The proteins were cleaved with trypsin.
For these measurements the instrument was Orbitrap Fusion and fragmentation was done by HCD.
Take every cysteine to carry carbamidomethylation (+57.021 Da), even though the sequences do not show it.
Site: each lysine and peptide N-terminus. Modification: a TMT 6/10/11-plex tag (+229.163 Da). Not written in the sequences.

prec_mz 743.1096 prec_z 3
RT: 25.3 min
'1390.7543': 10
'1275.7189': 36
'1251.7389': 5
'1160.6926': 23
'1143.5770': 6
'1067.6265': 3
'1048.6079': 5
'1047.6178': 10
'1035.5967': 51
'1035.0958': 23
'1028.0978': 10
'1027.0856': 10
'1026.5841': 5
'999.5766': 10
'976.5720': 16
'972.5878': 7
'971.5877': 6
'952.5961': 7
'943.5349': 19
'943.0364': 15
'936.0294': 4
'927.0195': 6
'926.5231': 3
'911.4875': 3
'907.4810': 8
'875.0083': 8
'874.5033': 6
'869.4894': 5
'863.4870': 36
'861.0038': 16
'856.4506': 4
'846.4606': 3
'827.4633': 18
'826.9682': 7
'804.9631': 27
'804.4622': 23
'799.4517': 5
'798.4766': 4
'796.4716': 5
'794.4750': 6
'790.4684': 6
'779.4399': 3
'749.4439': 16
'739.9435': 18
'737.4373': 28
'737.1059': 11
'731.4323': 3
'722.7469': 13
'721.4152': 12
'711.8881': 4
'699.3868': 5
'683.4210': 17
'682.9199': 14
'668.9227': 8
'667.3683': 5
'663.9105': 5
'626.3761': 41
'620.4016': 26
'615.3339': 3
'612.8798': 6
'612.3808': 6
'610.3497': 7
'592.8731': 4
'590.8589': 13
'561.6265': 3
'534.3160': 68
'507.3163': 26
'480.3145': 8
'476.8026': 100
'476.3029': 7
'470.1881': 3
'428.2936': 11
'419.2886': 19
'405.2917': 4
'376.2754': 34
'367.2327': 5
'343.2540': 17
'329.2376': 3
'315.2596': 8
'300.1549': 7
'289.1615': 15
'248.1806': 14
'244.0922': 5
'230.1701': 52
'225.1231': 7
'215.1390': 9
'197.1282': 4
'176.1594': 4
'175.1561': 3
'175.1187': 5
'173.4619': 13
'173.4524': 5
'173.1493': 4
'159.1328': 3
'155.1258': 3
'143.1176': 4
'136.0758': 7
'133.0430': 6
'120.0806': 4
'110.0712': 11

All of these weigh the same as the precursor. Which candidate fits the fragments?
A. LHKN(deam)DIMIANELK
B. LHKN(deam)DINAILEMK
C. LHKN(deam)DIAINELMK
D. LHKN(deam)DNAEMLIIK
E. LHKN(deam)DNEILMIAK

The answer is C, LHKN(deam)DIAINELMK.

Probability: 99%
Matched peaks: b4^2 (476.8026), b5^2 (534.3160), tag ion (230.1701), b7^2 (626.3761), y9 (1275.7189), y5 (863.4870), y1 (376.2754), precursor-17^3 (737.4373), b10^2 isotope (804.9631), y2 (507.3163), y3 (620.4016), y8 (1160.6926), b10^2 (804.4622), y12^2 isotope (943.5349), b3^2 (419.2886), b9^2 (739.9435), b1 (343.2540), b8^2 isotope (683.4210), b11^2 (861.0038), y6 (976.5720), y4 (749.4439), y12^2 (943.0364), b8^2 (682.9199), b6^2 (590.8589), imm(H) (110.0712), precursor-18^3 (737.1059), y10 (1390.7543), a1 (315.2596), b2 (480.3145), y11^2 isotope (875.0083), int. DIA (300.1549), b4 (952.5961), int. HKN(deam) (610.3497), y11^2 (874.5033), b12^2 isotope (927.0195), int. NE (244.0922), b7 (1251.7389), b5 (1067.6265), y5-17 (846.4606), b12^2 (926.5231), y4-18 (731.4323)